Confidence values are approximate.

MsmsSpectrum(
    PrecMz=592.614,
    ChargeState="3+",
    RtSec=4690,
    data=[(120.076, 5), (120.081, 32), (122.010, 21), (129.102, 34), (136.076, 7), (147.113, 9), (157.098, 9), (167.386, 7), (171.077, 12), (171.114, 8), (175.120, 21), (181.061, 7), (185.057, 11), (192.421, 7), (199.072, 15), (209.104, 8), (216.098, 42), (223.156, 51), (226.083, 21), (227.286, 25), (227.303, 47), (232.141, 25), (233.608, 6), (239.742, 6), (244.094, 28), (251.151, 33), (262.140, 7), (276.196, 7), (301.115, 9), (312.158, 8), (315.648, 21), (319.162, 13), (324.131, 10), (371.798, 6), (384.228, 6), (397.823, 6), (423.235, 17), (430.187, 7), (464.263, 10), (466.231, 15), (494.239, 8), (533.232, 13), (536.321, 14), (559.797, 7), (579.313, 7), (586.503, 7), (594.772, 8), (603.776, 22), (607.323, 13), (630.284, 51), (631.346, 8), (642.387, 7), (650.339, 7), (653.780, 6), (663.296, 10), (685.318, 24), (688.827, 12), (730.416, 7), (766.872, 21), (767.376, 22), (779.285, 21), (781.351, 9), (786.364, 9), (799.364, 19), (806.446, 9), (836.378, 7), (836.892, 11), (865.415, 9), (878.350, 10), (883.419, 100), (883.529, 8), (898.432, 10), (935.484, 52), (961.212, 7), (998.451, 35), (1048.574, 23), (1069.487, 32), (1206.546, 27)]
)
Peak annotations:
* 175.120 = y1
* 423.235 = y3
* 536.321 = y4
* 685.318 = y5
* 786.364 = y6
* 883.419 = y7
* 998.451 = y8
* 1069.487 = y9
* 1206.546 = y10
* 603.776 = y10^2
* 688.827 = y12^2
* 766.872 = y14^2
* 244.094 = b2
* 301.115 = b3
* 865.415 = y7-H2O
* 594.772 = y10-H2O^2
* 226.083 = b2-H2O
* 216.098 = a2
* 324.131 = internal-HAD
* 120.081 = Imm-F
* 767.376 = y14^2 13C
Possible peptides:
- NEGVGIHADPTC[+45.9877]LTFR (low)
- NEGVGLHADPTC[+45.9877]LTFR (low)

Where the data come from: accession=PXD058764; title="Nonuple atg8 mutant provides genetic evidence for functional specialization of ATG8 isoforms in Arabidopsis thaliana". The biological source of the sample is Arabidopsis thaliana. Protease: trypsin. Spectra were recorded on Orbitrap Exploris 480 using HCD fragmentation.